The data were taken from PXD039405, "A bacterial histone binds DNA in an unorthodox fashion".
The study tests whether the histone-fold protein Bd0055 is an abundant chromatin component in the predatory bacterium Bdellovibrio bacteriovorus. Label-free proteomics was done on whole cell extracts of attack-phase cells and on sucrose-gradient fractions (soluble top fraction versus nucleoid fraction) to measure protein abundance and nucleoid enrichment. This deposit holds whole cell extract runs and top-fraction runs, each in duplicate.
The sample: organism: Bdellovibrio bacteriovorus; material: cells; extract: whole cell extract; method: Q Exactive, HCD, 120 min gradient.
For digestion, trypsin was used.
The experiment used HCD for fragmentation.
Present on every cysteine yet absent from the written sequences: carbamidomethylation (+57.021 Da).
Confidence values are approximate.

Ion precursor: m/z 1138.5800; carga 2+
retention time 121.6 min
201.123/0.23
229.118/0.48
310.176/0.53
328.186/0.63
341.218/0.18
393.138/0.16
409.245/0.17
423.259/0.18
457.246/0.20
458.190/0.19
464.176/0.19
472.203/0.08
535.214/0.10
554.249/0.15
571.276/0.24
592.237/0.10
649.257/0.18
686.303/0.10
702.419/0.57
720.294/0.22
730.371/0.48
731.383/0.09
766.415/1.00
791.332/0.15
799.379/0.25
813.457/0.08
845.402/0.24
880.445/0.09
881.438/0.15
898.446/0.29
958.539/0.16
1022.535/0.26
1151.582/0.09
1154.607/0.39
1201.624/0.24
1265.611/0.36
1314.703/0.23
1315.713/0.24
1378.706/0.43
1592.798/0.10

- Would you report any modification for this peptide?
  Yes. To report: oxidation on M16.

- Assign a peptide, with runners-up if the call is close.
  EVVIDENVINEGAQPM[Oxidation]LVYK - 99%

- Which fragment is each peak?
  y2 +YK = 310.176; y3 +V = 409.245; y6 +PM[Oxidation]L = 766.415; y9 +GAQ = 1022.535; y10 +E = 1151.582; y11 +N = 1265.611; y12 +I = 1378.706; b2 +EV = 229.118; b3 +V = 328.186; b7 = 799.379; b8 +V = 898.446; y6-CH4SO = 702.419; y9-CH4SO = 958.539; y11-CH4SO = 1201.624; y12-CH4SO = 1314.703; b4-H2O = 423.259; b8-H2O = 880.445; a2 = 201.123; internal-PM[Oxidation]LV = 457.246; internal-DENV = 458.190; internal-IDEN = 472.203; y12-CH4SO+i = 1315.713

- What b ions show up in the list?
  b2, b3, b7 and b8.

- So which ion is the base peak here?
  The peak at m/z 766.415 comes from y6, that is, the last 6 residues (PMLVYK), charge 1+.